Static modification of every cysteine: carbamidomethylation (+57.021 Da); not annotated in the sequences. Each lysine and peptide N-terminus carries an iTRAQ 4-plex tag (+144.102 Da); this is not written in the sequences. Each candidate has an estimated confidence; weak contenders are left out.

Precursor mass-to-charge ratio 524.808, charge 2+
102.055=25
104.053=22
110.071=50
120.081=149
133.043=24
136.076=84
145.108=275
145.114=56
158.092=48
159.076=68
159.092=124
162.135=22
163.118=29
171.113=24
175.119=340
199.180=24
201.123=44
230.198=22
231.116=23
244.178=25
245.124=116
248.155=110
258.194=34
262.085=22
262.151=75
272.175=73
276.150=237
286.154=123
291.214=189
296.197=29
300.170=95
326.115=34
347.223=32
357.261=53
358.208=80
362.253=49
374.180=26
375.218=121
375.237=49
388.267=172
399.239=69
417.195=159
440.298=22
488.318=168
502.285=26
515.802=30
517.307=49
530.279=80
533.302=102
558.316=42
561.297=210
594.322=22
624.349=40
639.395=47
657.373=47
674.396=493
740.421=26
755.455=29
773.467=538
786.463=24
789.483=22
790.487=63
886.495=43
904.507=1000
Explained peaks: 175.119 = y1 +R, 262.151 = y2 +S, 375.237 = y3 +I, 488.318 = y4 +I, 674.396 = y5 +W, 773.467 = y6 +V, 276.150 = b1 +M, 375.218 = b2 +V, 561.297 = b3 +W, 158.092 = y1-NH3, 245.124 = y2-NH3, 358.208 = y3-NH3, 657.373 = y5-NH3, 755.455 = y6-H2O, 248.155 = a1, 347.223 = a2, 533.302 = a3, 515.802 = precursor-H2O^2, 201.123 = int IS, 272.175 = int WI-CO, 286.154 = int VW, 300.170 = int WI, 399.239 = int VWI, 104.053 = M immonium, 159.092 = W immonium, 145.108 = intact tag
Suggested sequence: MVWIISR
Chance of being right: 99%
PTMs: only the fixed ones
Calculated mass: 1047.6021 Da
From protein: Dynein, axonemal, heavy chain 10 (Dnah10, D3YYQ8)
Protein positions: 436-442
Order taken from the database: none

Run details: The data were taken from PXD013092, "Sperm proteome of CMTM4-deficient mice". The sample material stems from Mus musculus. The protease used was trypsin. The peptides were measured on Q Exactive.